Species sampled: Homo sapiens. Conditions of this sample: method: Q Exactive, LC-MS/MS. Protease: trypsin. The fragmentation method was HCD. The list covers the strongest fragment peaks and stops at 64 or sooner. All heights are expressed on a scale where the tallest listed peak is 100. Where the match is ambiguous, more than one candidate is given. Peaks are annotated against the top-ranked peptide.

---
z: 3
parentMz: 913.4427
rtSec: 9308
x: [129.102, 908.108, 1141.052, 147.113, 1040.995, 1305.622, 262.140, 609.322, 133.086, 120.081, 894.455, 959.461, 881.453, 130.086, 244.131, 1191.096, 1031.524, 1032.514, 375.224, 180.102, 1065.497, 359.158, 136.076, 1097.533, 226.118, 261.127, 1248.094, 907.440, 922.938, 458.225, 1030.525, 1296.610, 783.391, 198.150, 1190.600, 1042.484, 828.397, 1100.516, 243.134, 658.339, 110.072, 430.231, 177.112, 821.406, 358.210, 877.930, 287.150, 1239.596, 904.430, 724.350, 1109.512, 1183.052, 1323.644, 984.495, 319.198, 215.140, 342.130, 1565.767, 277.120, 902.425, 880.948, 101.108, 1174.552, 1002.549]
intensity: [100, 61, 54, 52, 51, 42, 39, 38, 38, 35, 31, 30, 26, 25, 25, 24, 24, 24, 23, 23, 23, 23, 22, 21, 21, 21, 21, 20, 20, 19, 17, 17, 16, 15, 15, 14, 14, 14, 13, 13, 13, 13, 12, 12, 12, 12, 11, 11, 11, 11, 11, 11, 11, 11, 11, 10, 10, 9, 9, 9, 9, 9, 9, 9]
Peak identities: 147.113 y1, 262.140 y2, 375.224 y3, 609.322 y5, 724.350 y6, 894.455 y8, 828.397 y15++, 877.930 y16++, 959.461 y17++, 1040.995 y18++, 1097.533 y19++, 1141.052 y20++, 1190.600 y21++, 1248.094 y22++, 1305.622 y23++, 244.131 b2, 359.158 b3, 458.225 b4, 658.339 b6, 821.406 b7, 922.938 b16++, 1065.497 b19++, 1296.610 b23++, 129.102 y1-H2O, 130.086 y1-NH3, 1239.596 y22-NH3++, 226.118 b2-H2O, 342.130 b3-NH3, 1100.516 b20-NH3++, 101.108 a1, 430.231 a4, 907.440 parent-H2O+++, 120.081 F immonium, 136.076 Y immonium, 1191.096 y21++ 13C
Top hit: KDDVSIYYVSRTSNTDGIDSFLDK 0.99
Modified residues: none
Chemical formula: C119H184N30O44
Share of listed intensity explained: 66%
Protein's organism: Homo sapiens
Precursor neutral mass: 2737.306 Da